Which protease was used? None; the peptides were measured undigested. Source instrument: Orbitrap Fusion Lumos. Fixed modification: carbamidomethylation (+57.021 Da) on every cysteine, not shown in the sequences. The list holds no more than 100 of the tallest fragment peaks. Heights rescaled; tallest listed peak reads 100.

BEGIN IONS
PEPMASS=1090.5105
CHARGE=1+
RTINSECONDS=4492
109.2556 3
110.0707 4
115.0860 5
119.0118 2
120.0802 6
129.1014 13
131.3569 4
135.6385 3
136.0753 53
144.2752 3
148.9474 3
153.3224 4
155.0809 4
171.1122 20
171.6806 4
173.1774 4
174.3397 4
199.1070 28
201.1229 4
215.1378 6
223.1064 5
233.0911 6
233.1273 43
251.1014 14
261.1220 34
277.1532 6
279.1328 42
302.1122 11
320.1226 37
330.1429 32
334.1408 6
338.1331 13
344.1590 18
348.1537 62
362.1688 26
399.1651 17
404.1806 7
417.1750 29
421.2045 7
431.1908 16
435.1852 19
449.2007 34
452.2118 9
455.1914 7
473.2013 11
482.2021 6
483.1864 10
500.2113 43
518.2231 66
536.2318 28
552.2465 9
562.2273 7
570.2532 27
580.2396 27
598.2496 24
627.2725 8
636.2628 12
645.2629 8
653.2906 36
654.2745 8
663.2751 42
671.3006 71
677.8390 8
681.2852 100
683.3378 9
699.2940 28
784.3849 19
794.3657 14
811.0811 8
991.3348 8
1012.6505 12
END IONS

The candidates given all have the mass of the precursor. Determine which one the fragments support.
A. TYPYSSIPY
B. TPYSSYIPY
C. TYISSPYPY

Choice B, TPYSSYIPY. Totals of matched b and y ions: 3 for A, 6 for B and 1 for C.

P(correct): 0.99
Fragment matches: Imm-Y at 136.0753 | a2 at 171.1122 | b2 at 199.1070 | y2-18 at 261.1220 | y2 at 279.1328 | internal YSS-18 at 320.1226 | internal PYS-18 at 330.1429 | internal YSS at 338.1331 | internal PYS at 348.1537 | b3 at 362.1688 | a4 at 421.2045 | b4-18 at 431.1908 | internal PYSS at 435.1852 | b4 at 449.2007 | b5-18 at 518.2231 | b5 at 536.2318 | internal PYSSY at 598.2496 | a6 at 671.3006 | b6-18 at 681.2852 | b6 at 699.2940 | b7-18 at 794.3657